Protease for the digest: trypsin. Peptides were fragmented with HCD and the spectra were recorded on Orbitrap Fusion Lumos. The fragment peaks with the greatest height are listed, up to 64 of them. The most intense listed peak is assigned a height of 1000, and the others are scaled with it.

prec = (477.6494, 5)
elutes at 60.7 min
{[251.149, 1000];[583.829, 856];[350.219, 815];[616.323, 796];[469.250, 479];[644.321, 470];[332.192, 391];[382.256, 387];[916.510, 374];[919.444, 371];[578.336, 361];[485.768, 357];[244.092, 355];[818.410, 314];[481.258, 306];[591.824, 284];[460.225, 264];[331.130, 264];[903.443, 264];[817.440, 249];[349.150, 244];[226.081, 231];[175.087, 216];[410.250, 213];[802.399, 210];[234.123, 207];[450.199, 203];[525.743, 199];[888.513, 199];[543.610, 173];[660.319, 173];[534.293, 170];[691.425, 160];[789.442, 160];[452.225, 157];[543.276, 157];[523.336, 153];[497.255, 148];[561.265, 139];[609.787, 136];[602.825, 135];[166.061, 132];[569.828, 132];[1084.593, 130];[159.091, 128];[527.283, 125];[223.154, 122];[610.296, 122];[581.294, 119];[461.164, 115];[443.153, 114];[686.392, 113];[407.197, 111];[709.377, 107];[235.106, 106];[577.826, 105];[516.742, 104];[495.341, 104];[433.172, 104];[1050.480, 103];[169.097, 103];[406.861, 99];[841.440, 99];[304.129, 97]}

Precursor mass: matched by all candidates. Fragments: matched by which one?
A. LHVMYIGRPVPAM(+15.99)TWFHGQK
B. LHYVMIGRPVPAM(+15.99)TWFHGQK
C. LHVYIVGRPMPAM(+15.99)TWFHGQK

It is A, LHVMYIGRPVPAM(+15.99)TWFHGQK. For the b and y ions, the match counts are 19 for A, 17 for B and 14 for C.

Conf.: 0.99
Fragment ions: {"159.091": "imm. W", "169.097": "int. PA", "223.154": "a2+", "251.149": "b2+", "332.192": "y3+", "350.219": "b3+", "406.861": "y10+++", "407.197": "y10+++ isotope", "410.250": "int. GRPV", "452.225": "y7++", "469.250": "y4+", "481.258": "b4+", "485.768": "b8++", "516.742": "y8-H2O++", "525.743": "y8++", "534.293": "b9++", "543.276": "y14+++", "543.610": "y14+++ isotope", "561.265": "y9++", "583.829": "b10++", "609.787": "y10++", "616.323": "y5+", "644.321": "b5+", "802.399": "y6+", "903.443": "y7+", "1050.480": "y8+"}